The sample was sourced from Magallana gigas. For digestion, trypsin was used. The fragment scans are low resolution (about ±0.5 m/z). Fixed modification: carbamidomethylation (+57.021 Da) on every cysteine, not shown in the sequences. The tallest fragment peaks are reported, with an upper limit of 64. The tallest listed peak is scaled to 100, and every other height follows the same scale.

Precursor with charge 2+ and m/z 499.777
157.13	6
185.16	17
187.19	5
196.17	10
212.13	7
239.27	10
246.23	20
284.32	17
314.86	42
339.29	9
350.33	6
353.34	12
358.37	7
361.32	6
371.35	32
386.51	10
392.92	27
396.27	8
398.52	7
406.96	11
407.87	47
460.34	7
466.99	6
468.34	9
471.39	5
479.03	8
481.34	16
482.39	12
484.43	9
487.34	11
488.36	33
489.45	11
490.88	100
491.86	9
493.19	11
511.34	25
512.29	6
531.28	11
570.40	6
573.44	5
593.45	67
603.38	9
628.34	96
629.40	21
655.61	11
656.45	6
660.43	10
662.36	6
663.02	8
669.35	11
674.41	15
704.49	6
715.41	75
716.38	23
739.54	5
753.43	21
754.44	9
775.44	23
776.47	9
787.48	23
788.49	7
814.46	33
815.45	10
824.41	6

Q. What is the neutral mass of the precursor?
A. Computed: 997.539 Da. Method: (m/z − 1.00728) × 2.

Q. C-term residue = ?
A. Residue: arginine (R).

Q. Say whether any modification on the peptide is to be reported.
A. None to report.

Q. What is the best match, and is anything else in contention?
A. {"LAVSPPGMAR": "99%"}

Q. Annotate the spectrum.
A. y2+ (246.23), y5+ (531.28), y6+ (628.34), y6++ (314.86), y7+ (715.41), y7++ (358.37), y8+ (814.46), y8++ (407.87), b2+ (185.16), b3+ (284.32), b4+ (371.35), b5+ (468.34), b8+ (753.43), b9+ (824.41), b4-H2O+ (353.34), prec-H2O++ (490.88), y6+ 13C (629.40), y7+ 13C (716.38), b8+ 13C (754.44), y8+ 13C (815.45)

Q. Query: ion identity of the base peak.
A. For m/z 490.88, the assignment is prec-H2O++: the whole peptide after loss of water.

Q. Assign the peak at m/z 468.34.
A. m/z 468.34 is assigned as b5+, that is, the first 5 residues (LAVSP), charge 1+.

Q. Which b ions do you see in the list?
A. b2, b3, b4, b5, b8 and b9.

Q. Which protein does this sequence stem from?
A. NADH-ubiquinone oxidoreductase 75 kDa subunit, mitochondrial (CGI_10021398, K1RIT6), residues 614 to 623; it is shared, with other genes numbering 4.